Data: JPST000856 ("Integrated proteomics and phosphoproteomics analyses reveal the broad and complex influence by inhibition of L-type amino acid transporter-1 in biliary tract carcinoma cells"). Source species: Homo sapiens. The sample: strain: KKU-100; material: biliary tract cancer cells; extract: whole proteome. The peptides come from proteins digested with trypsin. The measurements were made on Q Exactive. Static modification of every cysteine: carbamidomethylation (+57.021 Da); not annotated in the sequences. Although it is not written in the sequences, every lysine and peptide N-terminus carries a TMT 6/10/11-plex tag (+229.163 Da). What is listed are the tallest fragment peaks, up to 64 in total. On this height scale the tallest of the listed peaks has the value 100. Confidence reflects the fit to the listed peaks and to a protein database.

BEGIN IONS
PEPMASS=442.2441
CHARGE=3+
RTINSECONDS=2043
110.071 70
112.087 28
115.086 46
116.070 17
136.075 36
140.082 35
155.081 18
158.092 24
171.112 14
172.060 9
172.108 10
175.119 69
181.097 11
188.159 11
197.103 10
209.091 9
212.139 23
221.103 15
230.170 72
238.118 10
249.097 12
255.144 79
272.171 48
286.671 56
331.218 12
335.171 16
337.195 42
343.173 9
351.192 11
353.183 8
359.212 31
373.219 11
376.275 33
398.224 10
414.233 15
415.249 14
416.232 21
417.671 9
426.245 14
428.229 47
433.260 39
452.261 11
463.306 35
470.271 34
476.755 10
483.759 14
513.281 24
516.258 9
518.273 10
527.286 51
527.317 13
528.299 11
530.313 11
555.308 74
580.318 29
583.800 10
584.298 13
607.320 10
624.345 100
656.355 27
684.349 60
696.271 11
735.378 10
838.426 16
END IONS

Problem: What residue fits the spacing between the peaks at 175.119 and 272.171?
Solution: A residue mass of 97.053, that of proline (P), matches the observed gap of 97.052.

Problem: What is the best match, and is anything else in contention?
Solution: EGREPGPTPR (99%)

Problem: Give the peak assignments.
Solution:
* 624.345 = y6
* 255.144 = y2-NH3
* 555.308 = b3-NH3
* 230.170 = cleaved tag
* 175.119 = y1
* 684.349 = b4-NH3
* 286.671 = b3++
* 272.171 = y2
* 428.229 = b6++
* 470.271 = y4
* 359.212 = b1
* 112.087 = R-NH3 immonium
* 158.092 = y1-NH3
* 416.232 = b2
* 155.081 = internal PG
* 838.426 = b6-NH3
* 483.759 = y9++
* 331.218 = a1
* 373.219 = y3
* 452.261 = y4-H2O
* 351.192 = b4++
* 518.273 = b8-H2O++
* 398.224 = b2-H2O
* 607.320 = y6-NH3
* 735.378 = y7-H2O
* 476.755 = b7++
* 343.173 = internal GRE
* 353.183 = internal PGPT

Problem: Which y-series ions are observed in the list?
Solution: y1, y2, y3, y4, y6 and y9.

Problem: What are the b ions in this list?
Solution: b1, b2, b3, b4, b6 and b7.

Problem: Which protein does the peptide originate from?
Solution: Anion exchange protein 2 (SLC4A2, P04920), residues 302 to 311.

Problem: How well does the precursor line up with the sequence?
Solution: The theoretical value, m/z 442.2439, yields a relative error of +0.5 ppm.